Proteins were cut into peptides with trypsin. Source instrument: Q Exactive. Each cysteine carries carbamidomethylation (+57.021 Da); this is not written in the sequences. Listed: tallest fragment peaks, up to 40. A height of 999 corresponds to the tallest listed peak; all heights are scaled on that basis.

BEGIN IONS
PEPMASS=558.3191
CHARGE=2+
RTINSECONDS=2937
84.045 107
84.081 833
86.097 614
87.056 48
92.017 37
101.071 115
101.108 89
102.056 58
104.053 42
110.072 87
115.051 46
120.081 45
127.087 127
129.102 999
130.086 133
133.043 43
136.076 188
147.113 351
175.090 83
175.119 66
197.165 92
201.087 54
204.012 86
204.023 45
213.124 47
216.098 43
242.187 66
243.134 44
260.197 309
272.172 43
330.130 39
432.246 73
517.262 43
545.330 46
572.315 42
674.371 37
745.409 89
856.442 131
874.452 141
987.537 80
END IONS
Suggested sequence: KLEAEIGDLK [confident]
Mods: none
Elemental formula: C49H86N12O17
Error: +0.2 ppm
Cleavages seen: 8 of 9
Measured neutral mass: 1114.624 Da
Order not shown by the fragments: G7-D8
Assignments: 147.113 -> y1, 260.197 -> y2, 432.246 -> y4, 545.330 -> y5, 674.371 -> y6, 745.409 -> y7, 874.452 -> y8, 987.537 -> y9, 242.187 -> b2, 856.442 -> b8, 129.102 -> y1-18, 130.086 -> y1-17, 101.108 -> a1, 330.130 -> int(EAE), 84.045 -> imm. E-18, 84.081 -> imm. K-17, 86.097 -> imm. L/I, 102.056 -> imm. E